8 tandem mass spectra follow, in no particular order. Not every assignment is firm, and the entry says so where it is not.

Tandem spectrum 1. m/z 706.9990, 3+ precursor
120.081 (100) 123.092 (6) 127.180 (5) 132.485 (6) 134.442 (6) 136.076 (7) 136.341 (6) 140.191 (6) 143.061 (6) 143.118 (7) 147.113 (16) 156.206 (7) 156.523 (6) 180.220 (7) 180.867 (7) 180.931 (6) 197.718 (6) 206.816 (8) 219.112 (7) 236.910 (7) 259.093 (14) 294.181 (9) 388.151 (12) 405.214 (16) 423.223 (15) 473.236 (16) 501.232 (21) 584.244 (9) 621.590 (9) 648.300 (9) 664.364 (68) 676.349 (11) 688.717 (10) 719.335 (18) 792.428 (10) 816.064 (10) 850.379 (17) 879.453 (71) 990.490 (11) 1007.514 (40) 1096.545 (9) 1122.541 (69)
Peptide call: ATS[Formyl]NVFAMFDQSQIQEFK 0.45; AT[Formyl]SNVFAMFDQSQIQEFK 0.30; [Formyl]-ATSNVFAMFDQSQIQEFK 0.10
Observed mass: 2117.975 Da
Annotation for the leading candidate:
mz,ion
120.081,imm F
147.113,y1
219.112,FA internal
294.181,y2
405.214,y3-H2O
423.223,y3
473.236,a5
501.232,b5
648.300,b6
664.364,y5
719.335,b7
792.428,y6
850.379,b8
879.453,y7
990.490,y8-NH3
1007.514,y8
1122.541,y9

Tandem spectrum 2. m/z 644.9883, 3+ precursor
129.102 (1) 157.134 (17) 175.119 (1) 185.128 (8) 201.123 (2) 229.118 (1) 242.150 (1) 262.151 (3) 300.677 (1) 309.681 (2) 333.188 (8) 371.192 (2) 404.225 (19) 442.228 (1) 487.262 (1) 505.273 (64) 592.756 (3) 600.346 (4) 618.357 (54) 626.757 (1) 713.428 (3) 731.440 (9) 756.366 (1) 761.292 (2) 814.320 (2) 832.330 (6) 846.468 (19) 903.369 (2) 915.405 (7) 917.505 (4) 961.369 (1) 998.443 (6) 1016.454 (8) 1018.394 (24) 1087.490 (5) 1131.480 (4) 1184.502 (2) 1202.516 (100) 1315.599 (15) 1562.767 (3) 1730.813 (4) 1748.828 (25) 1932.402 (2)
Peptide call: none found
Observed mass: 1931.943 Da

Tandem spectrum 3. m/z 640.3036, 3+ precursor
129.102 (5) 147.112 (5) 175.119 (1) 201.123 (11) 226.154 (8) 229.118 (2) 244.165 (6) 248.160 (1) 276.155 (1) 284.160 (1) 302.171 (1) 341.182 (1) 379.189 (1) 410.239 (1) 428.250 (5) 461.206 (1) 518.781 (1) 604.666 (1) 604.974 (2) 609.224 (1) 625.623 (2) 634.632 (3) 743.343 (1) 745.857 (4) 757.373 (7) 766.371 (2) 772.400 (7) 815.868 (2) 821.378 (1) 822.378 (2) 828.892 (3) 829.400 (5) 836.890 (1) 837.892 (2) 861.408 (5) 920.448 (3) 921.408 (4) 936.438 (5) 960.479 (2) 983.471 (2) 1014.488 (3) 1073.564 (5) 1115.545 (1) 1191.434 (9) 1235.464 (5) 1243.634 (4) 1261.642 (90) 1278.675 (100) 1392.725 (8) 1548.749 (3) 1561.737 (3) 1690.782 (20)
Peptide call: no confident match
Observed mass: 1917.889 Da

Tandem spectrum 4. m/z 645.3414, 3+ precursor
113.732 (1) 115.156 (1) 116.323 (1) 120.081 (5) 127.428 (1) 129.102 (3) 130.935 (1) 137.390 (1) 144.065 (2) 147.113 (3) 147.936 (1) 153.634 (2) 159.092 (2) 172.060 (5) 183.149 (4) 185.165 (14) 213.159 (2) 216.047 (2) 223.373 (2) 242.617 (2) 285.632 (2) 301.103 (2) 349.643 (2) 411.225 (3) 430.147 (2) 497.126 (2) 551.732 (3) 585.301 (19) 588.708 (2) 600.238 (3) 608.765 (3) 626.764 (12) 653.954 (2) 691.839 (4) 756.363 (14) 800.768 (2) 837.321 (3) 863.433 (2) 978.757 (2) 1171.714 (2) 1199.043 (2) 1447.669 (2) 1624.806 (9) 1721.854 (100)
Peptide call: not identified
Observed mass: 1933.002 Da

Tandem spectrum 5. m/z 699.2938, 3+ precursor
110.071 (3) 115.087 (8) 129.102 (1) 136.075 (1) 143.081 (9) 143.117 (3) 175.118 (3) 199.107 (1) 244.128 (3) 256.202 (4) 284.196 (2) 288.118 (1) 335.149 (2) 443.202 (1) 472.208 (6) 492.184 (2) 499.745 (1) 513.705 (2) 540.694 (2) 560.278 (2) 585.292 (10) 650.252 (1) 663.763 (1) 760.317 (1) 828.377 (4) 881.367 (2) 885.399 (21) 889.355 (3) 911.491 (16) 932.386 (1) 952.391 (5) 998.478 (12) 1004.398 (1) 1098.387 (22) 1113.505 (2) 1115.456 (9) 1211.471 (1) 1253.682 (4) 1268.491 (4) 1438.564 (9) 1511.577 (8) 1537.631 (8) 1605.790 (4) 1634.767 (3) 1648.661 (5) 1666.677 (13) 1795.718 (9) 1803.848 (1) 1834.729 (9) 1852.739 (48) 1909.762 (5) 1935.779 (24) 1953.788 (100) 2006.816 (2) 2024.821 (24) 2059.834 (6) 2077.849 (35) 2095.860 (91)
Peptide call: AATGEEVSAEDLGGADLHC[Carbamidomethyl]R + a calcium ion in place of two protons (+37.947 Da) (site open) 0.90
Organism: Homo sapiens
Observed mass: 2094.860 Da
Annotation:
mz,ion
110.071,imm H
115.087,a2
143.081,b2
175.118,y1
244.128,b3
288.118,TGE internal
335.149,y2
443.202,y8^2
472.208,y3
499.745,y9^2
585.292,y4
760.317,y14-H2O^2
828.377,y7
881.367,b18^2
885.399,y8
889.355,y16-H2O^2
998.478,y9
1004.398,y19-NH3^2
1098.387,b11
1113.505,y10
1211.471,b12
1268.491,b13
1438.564,y13
1511.577,b16
1537.631,y14
1648.661,y15-H2O
1666.677,y15
1795.718,y16
1834.729,y17-H2O
1852.739,y17
1935.779,y18-H2O
1953.788,y18
2006.816,y19-H2O
2024.821,y19
2095.860,parent

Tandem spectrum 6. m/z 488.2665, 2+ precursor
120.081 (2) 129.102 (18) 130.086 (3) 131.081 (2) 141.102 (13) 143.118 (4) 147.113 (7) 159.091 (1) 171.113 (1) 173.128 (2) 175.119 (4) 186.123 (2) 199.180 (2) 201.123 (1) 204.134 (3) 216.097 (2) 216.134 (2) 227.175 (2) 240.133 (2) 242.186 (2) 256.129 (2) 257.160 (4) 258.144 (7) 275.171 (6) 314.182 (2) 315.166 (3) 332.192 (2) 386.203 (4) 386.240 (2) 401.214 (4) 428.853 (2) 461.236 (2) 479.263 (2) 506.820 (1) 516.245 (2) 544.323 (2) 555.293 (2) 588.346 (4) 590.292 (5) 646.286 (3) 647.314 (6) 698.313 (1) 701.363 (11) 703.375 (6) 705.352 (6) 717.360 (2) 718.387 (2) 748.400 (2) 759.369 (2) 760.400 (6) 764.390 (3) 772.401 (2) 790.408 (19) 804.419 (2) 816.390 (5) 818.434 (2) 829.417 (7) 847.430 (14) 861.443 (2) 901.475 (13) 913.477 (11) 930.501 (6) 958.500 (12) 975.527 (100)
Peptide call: [Carbamidomethyl]-KSLWEQK 0.45; K[Carbamidomethyl]SLWEQK 0.30
Observed mass: 974.518 Da
Annotation for the leading candidate:
mz,ion
129.102,y1-H2O
130.086,y1-NH3
147.113,y1
159.091,imm W
186.123,b1
256.129,b2-NH3
257.160,y2-H2O
258.144,y2-NH3
275.171,y2
386.203,y3-H2O
386.240,b3
479.263,parent-H2O^2
516.245,SLWE internal
555.293,b4-NH3
590.292,y4
701.363,b5
703.375,y5
772.401,y6-H2O
790.408,y6
829.417,b6
975.527,parent

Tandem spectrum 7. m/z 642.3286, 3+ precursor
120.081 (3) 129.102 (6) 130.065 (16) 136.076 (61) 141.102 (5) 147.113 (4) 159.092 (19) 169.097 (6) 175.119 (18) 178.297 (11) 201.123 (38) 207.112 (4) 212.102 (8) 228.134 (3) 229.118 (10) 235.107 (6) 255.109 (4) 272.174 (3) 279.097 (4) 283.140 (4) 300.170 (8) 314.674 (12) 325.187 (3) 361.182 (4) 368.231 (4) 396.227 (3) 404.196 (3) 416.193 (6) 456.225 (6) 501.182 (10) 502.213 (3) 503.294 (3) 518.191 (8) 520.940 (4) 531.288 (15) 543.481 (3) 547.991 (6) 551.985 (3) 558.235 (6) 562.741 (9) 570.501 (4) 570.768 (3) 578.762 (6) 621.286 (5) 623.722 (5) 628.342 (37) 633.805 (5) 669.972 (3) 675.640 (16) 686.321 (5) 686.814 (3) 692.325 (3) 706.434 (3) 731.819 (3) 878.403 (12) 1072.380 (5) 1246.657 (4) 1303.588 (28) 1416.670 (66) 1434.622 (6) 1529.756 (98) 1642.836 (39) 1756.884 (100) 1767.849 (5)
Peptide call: not identified
Observed mass: 1923.964 Da

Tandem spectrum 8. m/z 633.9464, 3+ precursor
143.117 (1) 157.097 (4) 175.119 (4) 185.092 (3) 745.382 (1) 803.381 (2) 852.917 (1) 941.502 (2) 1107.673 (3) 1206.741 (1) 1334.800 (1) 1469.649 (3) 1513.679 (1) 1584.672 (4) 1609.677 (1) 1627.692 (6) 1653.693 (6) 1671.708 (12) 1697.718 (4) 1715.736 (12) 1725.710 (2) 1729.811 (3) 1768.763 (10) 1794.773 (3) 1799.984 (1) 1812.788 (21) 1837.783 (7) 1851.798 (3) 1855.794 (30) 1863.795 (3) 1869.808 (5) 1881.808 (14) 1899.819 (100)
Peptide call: SPSDSSTASTPVAEQIER with a calcium ion in place of two protons (+37.947 Da) (unlocalised) 0.40
Observed mass: 1898.817 Da
Annotation:
mz,ion
157.097,a2
175.119,y1
185.092,b2
745.382,y6
941.502,y8
1697.718,y16-H2O
1715.736,y16
1725.710,b17
1794.773,y17-H2O
1812.788,y17
1899.819,parent

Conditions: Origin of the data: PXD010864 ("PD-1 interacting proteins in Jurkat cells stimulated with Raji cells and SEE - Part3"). Biological source: Homo sapiens. Enzyme: trypsin. Note that the instrument was Orbitrap Fusion Lumos. Fragment peaks have been charge-reduced to 1+ wherever their charge could be determined.